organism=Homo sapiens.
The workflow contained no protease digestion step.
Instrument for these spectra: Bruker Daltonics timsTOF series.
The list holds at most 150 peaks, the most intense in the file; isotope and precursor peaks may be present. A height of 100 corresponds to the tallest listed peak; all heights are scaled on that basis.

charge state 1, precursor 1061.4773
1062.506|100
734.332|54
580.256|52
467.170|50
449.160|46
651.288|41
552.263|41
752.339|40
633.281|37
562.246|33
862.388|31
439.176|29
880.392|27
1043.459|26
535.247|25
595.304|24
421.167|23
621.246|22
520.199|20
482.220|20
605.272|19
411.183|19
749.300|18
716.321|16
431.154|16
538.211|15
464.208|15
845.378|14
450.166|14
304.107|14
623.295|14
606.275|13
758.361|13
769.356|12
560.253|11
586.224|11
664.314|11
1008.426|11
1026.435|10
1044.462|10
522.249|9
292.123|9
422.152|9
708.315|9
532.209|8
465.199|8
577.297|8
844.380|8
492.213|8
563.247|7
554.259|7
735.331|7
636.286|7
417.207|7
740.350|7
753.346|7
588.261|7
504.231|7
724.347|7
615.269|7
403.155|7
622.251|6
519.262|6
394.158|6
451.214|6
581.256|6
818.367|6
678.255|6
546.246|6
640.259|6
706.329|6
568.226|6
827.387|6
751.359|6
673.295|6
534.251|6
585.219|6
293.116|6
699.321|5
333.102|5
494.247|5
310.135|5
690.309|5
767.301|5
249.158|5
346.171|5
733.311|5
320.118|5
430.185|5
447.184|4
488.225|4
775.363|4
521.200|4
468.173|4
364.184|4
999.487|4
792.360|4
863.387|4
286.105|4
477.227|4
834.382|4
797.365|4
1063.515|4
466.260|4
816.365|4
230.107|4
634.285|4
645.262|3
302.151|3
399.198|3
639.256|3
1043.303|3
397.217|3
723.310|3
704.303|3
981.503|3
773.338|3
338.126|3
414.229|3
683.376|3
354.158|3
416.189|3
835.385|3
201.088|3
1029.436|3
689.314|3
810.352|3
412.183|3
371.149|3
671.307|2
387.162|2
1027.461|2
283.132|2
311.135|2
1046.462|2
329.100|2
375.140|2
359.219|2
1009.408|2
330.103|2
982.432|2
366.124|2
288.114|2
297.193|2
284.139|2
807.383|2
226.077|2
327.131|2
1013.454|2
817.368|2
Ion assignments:
310.135  y2
411.183  y3
482.220  y4
595.304  y5
758.361  y6
845.378  y7
304.107  b3
467.170  b4
580.256  b5
651.288  b6
752.339  b7
880.392  b8
292.123  y2-H2O
464.208  y4-H2O
465.199  y4-NH3
577.297  y5-H2O
740.350  y6-H2O
827.387  y7-H2O
449.160  b4-H2O
562.246  b5-H2O
633.281  b6-H2O
734.332  b7-H2O
862.388  b8-H2O
439.176  a4
552.263  a5
623.295  a6
724.347  a7
1043.459  p-H2O
230.107  internal-TQ
320.118  internal-SSY-H2O
338.126  internal-SSY
346.171  internal-SYI-H2O
364.184  internal-SYI
414.229  internal-IATQ
451.214  internal-SSYI
311.135  y2 13C
412.183  y3 13C
450.166  b4-H2O 13C
468.173  b4 13C
563.247  b5-H2O 13C
581.256  b5 13C
634.285  b6-H2O 13C
735.331  b7-H2O 13C
753.346  b7 13C
863.387  b8-H2O 13C
1044.462  p-H2O 13C
Best match: ESSYIATQY, confident
PTMs: none; Molecular formula: C47H68N10O18; Calculated monoisotopic mass: 1060.4713 Da; Error: -1.2 ppm; Share of listed intensity explained: 52%; Backbone bonds with an ion: 7 of 8; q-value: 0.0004; Source protein: Delta(14)-sterol reductase LBR (LBR, Q14739); Residues: 158-166; Taxon: Homo sapiens; Precursor neutral mass: 1060.470 Da